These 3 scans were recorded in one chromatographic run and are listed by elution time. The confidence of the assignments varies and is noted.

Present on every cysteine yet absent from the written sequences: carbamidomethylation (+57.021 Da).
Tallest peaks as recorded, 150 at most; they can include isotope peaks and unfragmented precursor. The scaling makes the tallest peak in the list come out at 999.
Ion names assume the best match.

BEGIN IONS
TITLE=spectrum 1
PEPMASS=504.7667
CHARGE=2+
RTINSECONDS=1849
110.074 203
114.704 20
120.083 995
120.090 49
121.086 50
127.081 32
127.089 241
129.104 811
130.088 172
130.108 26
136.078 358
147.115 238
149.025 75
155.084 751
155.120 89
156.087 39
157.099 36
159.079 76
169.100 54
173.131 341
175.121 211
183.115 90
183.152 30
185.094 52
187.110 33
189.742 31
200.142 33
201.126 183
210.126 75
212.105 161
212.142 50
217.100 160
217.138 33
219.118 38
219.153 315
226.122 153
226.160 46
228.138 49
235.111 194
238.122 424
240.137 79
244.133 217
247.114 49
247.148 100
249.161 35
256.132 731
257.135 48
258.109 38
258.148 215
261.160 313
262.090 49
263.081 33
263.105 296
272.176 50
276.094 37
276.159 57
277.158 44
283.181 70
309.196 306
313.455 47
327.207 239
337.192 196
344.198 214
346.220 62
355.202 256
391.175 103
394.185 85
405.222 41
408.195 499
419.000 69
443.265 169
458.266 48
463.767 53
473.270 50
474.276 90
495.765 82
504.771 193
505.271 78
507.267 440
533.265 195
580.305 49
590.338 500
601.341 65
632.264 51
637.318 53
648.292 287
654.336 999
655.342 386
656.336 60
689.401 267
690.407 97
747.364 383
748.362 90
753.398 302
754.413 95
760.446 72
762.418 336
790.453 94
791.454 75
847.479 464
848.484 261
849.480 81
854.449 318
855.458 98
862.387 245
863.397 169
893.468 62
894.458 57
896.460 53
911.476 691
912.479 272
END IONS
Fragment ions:
m/z 147.12: y1
m/z 261.16: y2
m/z 408.20: y3
m/z 507.27: y4
m/z 654.34: y5
m/z 753.40: y6
m/z 854.45: y7
m/z 911.48: y8
m/z 155.08: b2
m/z 256.13: b3
m/z 355.20: b4
m/z 601.34: b6
m/z 129.10: y1-H2O
m/z 130.09: y1-NH3
m/z 244.13: y2-NH3
m/z 344.20: y3-CH4SO
m/z 391.18: y3-NH3
m/z 443.27: y4-CH4SO
m/z 590.34: y5-CH4SO
m/z 637.32: y5-NH3
m/z 790.45: y7-CH4SO
m/z 847.48: y8-CH4SO
m/z 893.47: y8-H2O
m/z 894.46: y8-NH3
m/z 238.12: b3-H2O
m/z 337.19: b4-H2O
m/z 127.09: a2
m/z 228.14: a3
m/z 327.21: a4
m/z 495.77: precursor-H2O²⁺
m/z 504.77: precursor²⁺
m/z 159.08: internal-GT
m/z 173.13: internal-TV-CO
m/z 183.12: internal-TV-H2O
m/z 201.13: internal-TV
m/z 219.12: internal-VM(ox)-CO
m/z 219.15: internal-VF-CO
m/z 240.14: internal-GTV-H2O
m/z 247.11: internal-VM(ox)
m/z 247.15: internal-VF
m/z 258.15: internal-GTV
m/z 262.09: internal-M(ox)N
m/z 394.19: internal-FVM(ox)
m/z 120.08: imm. F
m/z 121.09: imm. F 13C
m/z 130.11: y1-H2O 13C
m/z 156.09: b2 13C
m/z 257.14: b3 13C
m/z 505.27: precursor²⁺ 13C
m/z 655.34: y5 13C
m/z 791.45: y7-CH4SO 13C
m/z 848.48: y8-CH4SO 13C
m/z 849.48: y8-CH4SO 13C2
m/z 855.46: y7 13C
m/z 912.48: y8 13C
Call: PGTVFVM(ox)NK
Est. probability: 0.99
Other possibilities: none in contention

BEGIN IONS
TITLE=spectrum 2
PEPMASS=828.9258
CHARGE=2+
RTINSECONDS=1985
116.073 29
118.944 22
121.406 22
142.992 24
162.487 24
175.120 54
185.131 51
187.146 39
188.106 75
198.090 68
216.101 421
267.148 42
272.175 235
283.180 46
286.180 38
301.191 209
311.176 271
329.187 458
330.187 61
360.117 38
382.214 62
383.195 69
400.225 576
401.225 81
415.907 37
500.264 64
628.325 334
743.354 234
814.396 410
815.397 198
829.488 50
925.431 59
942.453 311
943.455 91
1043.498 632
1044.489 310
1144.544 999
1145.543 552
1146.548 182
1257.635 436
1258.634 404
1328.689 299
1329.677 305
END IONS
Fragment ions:
m/z 175.12: y1
m/z 272.18: y2
m/z 500.26: y4
m/z 628.33: y5
m/z 743.35: y6
m/z 814.40: y7
m/z 942.45: y8
m/z 1043.50: y9
m/z 1144.54: y10
m/z 1257.64: y11
m/z 216.10: b2
m/z 329.19: b3
m/z 400.23: b4
m/z 925.43: y8-NH3
m/z 198.09: b2-H2O
m/z 311.18: b3-H2O
m/z 382.21: b4-H2O
m/z 383.20: b4-NH3
m/z 188.11: a2
m/z 301.19: a3
m/z 185.13: internal-LA
m/z 286.18: internal-TLA
m/z 330.19: b3 13C
m/z 401.23: b4 13C
m/z 815.40: y7 13C
m/z 943.46: y8 13C
m/z 1145.54: y10 13C
m/z 1146.55: y10 13C2
m/z 1258.63: y11 13C
Call: NTLALTTQADQNNPR
Est. probability: 0.99
Other possibilities: none in contention

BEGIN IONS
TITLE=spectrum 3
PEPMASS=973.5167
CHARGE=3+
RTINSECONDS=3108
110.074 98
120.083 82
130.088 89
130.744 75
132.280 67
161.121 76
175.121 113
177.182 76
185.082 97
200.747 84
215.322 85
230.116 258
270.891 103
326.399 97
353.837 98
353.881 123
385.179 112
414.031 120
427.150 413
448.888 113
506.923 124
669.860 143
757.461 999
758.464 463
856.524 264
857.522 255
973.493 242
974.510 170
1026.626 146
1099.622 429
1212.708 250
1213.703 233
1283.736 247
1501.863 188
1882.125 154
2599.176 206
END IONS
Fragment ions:
m/z 175.12: y1
m/z 757.46: y7
m/z 856.52: y8
m/z 1099.62: y10
m/z 1212.71: y11
m/z 1283.74: y12
m/z 1501.86: y14
m/z 1026.63: b9-H2O
m/z 120.08: imm. F
m/z 758.46: y7 13C
m/z 857.52: y8 13C
m/z 1213.70: y11 13C
Call: VYEIARIKAQDEAFALQDVPLSSVVR selected as M+1
Est. probability: 0.65
Other possibilities: VYEIARIKAQ(deam)DEAFALQDVPLSSVVR 0.25

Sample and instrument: The sample was prepared from Homo sapiens. Precursors were fragmented using HCD.